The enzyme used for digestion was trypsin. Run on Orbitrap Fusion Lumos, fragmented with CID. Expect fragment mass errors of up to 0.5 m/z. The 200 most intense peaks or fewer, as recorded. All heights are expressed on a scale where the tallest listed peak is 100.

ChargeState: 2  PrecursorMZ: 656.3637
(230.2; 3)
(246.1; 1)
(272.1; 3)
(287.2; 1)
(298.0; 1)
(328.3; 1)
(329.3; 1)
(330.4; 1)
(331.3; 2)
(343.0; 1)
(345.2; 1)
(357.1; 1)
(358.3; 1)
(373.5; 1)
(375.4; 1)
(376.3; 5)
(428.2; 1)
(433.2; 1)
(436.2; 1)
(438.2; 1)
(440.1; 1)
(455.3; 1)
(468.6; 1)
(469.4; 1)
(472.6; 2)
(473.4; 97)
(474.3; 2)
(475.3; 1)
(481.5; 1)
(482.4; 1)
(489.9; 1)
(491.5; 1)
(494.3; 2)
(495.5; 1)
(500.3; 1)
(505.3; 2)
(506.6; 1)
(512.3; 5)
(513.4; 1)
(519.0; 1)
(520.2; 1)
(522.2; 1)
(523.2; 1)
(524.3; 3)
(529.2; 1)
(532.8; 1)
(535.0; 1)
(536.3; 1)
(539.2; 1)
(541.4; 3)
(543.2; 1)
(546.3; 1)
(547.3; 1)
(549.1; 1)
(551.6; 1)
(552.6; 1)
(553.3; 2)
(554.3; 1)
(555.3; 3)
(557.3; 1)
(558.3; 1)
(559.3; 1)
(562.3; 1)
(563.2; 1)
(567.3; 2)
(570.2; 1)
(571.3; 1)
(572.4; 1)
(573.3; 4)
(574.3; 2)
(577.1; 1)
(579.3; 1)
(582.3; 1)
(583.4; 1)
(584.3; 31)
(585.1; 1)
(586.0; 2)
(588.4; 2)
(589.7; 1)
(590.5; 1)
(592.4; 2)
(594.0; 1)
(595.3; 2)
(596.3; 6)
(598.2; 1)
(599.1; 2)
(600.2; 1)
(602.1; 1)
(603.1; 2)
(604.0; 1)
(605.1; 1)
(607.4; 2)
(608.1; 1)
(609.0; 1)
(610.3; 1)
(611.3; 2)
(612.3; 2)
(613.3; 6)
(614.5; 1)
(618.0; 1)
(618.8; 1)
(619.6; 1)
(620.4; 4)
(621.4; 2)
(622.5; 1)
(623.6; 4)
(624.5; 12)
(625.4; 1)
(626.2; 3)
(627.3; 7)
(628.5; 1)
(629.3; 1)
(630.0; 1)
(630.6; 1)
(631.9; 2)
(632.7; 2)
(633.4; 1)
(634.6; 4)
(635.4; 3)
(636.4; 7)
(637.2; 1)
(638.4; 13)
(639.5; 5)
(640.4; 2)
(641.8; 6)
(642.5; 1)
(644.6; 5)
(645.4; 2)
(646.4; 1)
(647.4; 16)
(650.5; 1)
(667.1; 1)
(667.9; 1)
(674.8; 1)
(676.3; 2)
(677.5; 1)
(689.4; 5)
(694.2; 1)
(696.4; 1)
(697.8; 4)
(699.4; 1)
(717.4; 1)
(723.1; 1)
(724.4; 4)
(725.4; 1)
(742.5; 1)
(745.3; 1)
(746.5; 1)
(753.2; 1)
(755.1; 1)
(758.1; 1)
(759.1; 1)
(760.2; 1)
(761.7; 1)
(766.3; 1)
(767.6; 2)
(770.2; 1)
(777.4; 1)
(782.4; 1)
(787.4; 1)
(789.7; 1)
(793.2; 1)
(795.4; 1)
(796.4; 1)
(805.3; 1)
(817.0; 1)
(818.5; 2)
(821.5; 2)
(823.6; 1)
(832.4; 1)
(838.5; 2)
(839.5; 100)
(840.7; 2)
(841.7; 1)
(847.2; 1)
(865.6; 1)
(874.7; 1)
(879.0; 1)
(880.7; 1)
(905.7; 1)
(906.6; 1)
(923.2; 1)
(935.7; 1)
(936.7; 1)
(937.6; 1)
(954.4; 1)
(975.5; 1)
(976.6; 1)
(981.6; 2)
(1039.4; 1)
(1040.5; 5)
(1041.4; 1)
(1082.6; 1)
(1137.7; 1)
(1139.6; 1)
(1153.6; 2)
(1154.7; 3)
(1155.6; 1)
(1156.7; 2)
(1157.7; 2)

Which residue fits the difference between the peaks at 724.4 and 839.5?
Observed 115.1, residue mass 115.0, matched to aspartate (D).

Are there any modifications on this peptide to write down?
Yes, namely a TMT 6/10/11-plex tag on the N-terminus and a TMT 6/10/11-plex tag on K7.

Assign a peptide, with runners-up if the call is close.
(tmt)-TYTEDPK(tmt), 99%

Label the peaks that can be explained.
* 376.3 = y1
* 473.4 = y2
* 474.3 = y2 isotope
* 588.4 = y3
* 647.4 = prec-18^2
* 724.4 = b4
* 725.4 = b4 isotope
* 818.5 = y5
* 839.5 = b5

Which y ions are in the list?
y1, y2, y3 and y5.

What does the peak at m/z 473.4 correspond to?
m/z 473.4 represents y2, namely the last 2 residues (PK), charge 1+.

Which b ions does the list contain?
b4 and b5.